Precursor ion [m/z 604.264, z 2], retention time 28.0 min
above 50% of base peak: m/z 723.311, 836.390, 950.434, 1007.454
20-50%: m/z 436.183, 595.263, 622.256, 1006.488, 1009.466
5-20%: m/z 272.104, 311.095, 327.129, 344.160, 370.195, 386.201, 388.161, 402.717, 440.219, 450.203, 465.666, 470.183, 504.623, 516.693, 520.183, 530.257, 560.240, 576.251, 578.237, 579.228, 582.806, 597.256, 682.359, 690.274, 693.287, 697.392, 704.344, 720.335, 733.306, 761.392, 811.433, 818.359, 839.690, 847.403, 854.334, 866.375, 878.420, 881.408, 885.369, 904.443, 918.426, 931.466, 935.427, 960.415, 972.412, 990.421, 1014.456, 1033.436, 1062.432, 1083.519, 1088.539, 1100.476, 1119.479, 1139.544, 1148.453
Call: AEGNITWEC[Carbamidomethyl]K
Est. probability: 0.99
Molecular formula: C51H78N14O18S
Calculated mass: 1206.5339 Da
Cleavages seen: 6 of 9
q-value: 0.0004
Neutral mass: 1206.513 Da
Ions assigned: y3 = 436.183; y4 = 622.256; y5 = 723.311; y6 = 836.390; y7 = 950.434; y8 = 1007.454; y8-NH3 = 990.421; y9-NH3 = 1119.479; y9-NH3++ = 560.240; prec-H2O++ = 595.263; int(GNIT) = 386.201; int(ITWE) = 530.257

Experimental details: The proteins underwent trypsin digestion. Spectrometer: timsTOF Pro.